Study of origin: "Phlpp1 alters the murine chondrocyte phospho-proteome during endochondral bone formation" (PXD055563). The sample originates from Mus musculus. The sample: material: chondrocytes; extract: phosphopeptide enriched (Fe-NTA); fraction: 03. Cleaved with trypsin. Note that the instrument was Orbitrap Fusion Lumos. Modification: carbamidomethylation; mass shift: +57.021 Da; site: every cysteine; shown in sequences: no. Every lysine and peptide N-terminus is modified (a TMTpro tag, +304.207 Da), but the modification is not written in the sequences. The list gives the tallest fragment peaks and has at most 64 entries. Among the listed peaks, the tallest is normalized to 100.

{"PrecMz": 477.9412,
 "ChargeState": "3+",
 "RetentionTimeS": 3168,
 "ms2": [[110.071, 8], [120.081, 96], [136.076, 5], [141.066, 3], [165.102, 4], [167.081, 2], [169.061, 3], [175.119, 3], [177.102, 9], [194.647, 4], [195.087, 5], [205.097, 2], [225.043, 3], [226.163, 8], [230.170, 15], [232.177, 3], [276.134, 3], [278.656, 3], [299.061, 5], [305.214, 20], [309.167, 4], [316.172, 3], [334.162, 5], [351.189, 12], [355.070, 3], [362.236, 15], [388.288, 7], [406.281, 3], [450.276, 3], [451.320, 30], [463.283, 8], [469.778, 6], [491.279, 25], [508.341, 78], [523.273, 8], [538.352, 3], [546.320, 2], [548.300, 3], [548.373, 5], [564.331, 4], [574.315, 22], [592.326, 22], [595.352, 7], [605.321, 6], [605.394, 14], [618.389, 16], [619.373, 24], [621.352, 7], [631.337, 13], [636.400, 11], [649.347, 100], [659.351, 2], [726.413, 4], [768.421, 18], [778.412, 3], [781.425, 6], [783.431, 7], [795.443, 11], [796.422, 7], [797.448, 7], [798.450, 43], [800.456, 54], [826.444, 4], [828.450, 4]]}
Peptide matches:
1. GETGFQGK, probability 0.99
Elemental formula: C51[13C]14H104N12[15N]4O19; Theoretical neutral mass: 1430.8015 Da; Backbone bonds with an ion: 7 of 7; Precursor neutral mass: 1430.802 Da; Order not shown by the fragments: none
Ion assignments:
120.08 Imm-F
177.10 int. GF-CO
205.10 int. GF
226.16 y1^2+
276.13 int. FQ
305.21 intact tag
362.24 b1
451.32 y1
463.28 a2
491.28 b2
508.34 y2
564.33 a3
574.32 b3-H2O
592.33 b3
618.39 y3-H2O
619.37 y3-NH3
621.35 a4
631.34 b4-H2O
636.40 y3
649.35 b4
768.42 a5
778.41 b5-H2O
796.42 b5